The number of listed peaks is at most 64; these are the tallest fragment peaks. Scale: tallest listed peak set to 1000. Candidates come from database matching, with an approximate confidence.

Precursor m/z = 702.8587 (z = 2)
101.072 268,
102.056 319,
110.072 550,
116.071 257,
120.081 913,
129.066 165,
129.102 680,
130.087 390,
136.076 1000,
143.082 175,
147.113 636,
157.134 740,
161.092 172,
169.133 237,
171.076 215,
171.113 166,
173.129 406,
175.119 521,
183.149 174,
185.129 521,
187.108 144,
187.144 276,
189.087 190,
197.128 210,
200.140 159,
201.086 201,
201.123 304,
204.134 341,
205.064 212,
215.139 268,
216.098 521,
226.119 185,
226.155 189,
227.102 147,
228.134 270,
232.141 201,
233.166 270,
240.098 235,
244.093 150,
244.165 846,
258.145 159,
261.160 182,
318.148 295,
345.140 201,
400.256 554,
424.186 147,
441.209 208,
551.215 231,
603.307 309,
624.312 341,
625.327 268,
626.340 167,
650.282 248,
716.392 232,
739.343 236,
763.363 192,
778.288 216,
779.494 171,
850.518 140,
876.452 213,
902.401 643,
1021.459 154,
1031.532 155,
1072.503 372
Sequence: TNEALLIVC[Carbamidomethyl]DEK (confidence 99%)
PTMs: carbamidomethylation on C9; Elemental formula: C59H101N15O22S; Precursor mass error: +4.4 ppm; Share of listed intensity explained: 19%; Bond coverage: 7 of 11; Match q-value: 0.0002; From protein: NADAR domain-containing protein (sna-3, Q9GYR5); Neutral mass: 1403.703 Da; Residues the ladder does not order: T1-N2, A4-L5, C9-E11
Fragment matches: 129.102 (y1-H2O); 147.113 (y1); 216.098 (b2); 130.087 (y1-NH3); 102.056 (imm(E)); 650.282 (y5); 551.215 (y4); 876.452 (y7); 345.140 (b3); 763.363 (y6); 258.145 (y2-H2O)

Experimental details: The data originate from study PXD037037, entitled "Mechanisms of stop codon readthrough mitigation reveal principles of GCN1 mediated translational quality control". Species in the dataset: Caenorhabditis elegans and Homo sapiens. Enzymatic digestion was performed using trypsin. The peptide ions were fragmented by HCD; the mass spectrometer was Q Exactive HF.